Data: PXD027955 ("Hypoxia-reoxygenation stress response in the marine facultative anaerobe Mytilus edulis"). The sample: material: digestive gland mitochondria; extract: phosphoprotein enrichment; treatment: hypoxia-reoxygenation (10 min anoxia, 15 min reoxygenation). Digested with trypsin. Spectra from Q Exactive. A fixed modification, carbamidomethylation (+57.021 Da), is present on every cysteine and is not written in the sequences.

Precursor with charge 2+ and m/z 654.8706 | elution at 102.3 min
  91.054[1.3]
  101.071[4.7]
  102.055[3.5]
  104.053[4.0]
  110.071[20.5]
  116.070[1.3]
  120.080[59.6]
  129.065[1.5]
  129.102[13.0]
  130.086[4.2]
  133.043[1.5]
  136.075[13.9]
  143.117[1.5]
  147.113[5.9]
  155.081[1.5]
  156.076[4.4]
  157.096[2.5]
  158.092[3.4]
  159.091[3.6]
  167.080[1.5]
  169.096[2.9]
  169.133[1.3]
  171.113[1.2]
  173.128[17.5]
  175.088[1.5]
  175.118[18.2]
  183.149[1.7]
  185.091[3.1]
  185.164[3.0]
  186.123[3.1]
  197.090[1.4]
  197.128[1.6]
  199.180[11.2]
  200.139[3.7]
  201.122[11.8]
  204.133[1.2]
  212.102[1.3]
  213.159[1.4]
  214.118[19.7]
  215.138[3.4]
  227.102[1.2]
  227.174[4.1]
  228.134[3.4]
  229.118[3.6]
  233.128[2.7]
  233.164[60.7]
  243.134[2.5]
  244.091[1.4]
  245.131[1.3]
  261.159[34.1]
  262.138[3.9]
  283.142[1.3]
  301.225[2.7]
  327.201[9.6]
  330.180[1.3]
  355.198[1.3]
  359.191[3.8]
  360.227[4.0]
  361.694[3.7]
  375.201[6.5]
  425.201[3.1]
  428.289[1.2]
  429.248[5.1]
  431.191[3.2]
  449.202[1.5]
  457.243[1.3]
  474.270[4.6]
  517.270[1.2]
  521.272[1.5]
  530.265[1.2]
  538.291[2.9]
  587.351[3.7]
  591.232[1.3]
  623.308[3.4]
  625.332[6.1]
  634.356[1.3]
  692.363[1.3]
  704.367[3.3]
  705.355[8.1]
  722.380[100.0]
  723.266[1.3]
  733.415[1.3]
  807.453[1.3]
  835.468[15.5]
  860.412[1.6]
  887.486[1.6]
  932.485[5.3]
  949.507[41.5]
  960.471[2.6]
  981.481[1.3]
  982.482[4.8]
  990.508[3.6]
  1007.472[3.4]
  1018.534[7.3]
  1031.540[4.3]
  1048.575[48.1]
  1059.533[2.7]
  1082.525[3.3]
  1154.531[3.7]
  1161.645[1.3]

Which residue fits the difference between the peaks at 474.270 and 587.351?
The residue matching the gap of 113.081 is leucine or isoleucine (L/I), residue mass 113.084.

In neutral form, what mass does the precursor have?
Neutral mass = 2 × (m/z − 1.00728) = 1307.727 Da.

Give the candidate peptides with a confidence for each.
1. FIVNLPSYTVR | 0.99

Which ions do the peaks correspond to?
imm(F): 120.08
imm(Y): 136.08
internal-PS-CO: 157.10
y1-NH3: 158.09
internal-PS-H2O: 167.08
internal-TV-CO: 173.13
y1: 175.12
internal-PS: 185.09
internal-IV-CO: 185.16
internal-VN-CO: 186.12
internal-NL-CO: 200.14
internal-TV: 201.12
internal-IV: 213.16
internal-VN: 214.12
internal-NL: 228.13
a2: 233.16
b2: 261.16
internal-IVN: 327.20
b3: 360.23
y6++: 361.69
internal-PSYT: 449.20
b4-NH3: 457.24
b4: 474.27
y4-NH3: 521.27
y4: 538.29
b5: 587.35
y5: 625.33
y6-H2O: 704.37
y6-NH3: 705.36
y6: 722.38
y7: 835.47
y8-NH3: 932.49
y8: 949.51
y9-NH3: 1031.54
y9: 1048.58

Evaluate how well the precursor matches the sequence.
Theory gives m/z 654.8692; the error is then +2.2 ppm.

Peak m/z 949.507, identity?
m/z 949.507 = y8; the last 8 residues (NLPSYTVR), charge 1+.

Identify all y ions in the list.
y1, y4, y5, y6, y7, y8 and y9.